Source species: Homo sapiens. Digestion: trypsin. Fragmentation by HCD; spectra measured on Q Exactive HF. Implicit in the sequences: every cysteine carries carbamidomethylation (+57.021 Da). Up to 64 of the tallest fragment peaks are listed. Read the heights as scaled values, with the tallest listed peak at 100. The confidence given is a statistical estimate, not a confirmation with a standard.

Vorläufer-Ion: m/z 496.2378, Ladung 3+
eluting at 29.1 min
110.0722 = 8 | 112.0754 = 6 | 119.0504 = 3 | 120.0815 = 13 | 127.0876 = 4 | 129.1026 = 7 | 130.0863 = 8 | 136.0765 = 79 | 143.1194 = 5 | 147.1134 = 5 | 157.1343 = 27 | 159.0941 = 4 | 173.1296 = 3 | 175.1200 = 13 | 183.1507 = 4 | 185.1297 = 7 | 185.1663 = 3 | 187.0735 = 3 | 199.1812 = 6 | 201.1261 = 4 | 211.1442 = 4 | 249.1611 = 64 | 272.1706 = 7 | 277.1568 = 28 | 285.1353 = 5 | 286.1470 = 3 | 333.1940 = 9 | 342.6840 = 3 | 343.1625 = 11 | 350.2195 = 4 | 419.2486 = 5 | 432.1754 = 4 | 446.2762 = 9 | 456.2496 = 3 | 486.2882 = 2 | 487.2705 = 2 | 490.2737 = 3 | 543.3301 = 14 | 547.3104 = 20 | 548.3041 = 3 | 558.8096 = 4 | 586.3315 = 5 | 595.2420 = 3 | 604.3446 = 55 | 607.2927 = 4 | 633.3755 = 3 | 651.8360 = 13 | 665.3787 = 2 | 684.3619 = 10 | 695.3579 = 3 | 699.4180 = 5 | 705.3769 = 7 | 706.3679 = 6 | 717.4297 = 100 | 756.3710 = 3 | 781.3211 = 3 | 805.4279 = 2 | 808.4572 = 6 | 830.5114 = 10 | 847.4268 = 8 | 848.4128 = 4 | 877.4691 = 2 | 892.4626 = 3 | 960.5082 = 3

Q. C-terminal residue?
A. K, lysine.

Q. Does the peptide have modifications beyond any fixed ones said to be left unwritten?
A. Yes, it carries oxidation on M3.

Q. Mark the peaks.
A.
147.1134 y1 +K
333.1940 y2 +W
446.2762 y3 +L
543.3301 y4 +P
272.1706 y4²⁺
892.4626 y7 +EGY
285.1353 b2 +FH
432.1754 b3 +M[+15.9949]
595.2420 b4 +Y
129.1026 y1-H2O
130.0863 y1-NH3
110.0722 Imm-H
120.0815 Imm-F
136.0765 Imm-Y
159.0941 Imm-W

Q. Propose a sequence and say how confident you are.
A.
1. FHM[+15.9949]YEGYPLWK 0.99

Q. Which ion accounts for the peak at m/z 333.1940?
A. The ion at m/z 333.1940 is y2, corresponding to the last 2 residues (WK), charge 1+.

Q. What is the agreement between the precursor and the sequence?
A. Error +11.1 ppm vs. calculated m/z 496.2323.